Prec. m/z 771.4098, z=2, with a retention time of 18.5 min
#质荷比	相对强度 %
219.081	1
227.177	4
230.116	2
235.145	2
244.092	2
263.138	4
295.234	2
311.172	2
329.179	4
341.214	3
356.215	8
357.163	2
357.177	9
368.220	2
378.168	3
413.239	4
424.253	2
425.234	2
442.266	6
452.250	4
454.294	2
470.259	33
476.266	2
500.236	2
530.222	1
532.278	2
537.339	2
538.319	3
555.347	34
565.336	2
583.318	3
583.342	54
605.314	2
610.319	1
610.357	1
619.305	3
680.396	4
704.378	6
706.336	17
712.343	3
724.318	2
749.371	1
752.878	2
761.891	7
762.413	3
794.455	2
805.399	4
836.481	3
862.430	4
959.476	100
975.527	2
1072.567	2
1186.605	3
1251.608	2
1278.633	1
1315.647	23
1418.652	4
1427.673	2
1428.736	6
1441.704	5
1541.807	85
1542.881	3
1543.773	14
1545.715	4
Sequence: LIEGGLPGVSSELDR
Confidence: 99%
PTMs: none; Intensity explained: 79%; Cleavages seen: 11 of 14; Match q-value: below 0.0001; Source protein: Biopolymer transporter ExbD (Amuc_0286, B2UMS2); Protein's organism: Akkermansia muciniphila; Precursor neutral mass: 1540.805 Da; Residues whose order the peaks leave open: E12-R15
Matched peaks: 959.476 [y9]; 1541.807 [precursor]; 583.342 [b6]; 555.347 [a6]; 470.259 [b5]; 1315.647 [y13]; 706.336 [y6]; 357.177 [IEGG internal]; 356.215 [b3]; 1428.736 [y14]; 442.266 [a5]; 805.399 [y7]; 452.250 [b5-H2O]; 227.177 [b2]; 680.396 [b7]; 413.239 [b4]; 862.430 [y8]; 836.481 [b9]; 1186.605 [y12]; 619.305 [y5]; 762.413 [precursor-H2O^2]; 244.092 [EGG internal]; 565.336 [b6-H2O]; 1072.567 [y10]; 532.278 [y4]

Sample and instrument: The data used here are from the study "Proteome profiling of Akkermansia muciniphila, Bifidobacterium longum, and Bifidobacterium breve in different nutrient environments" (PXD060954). The sample material stems from Akkermansia muciniphila ATCC BAA-835. Experimental condition: strain: ATCC BAA-835; treatment: monoculture; medium: BHI base medium; material: cell pellet; time: 24 h. For digestion, trypsin was used. The data come from timsTOF Pro.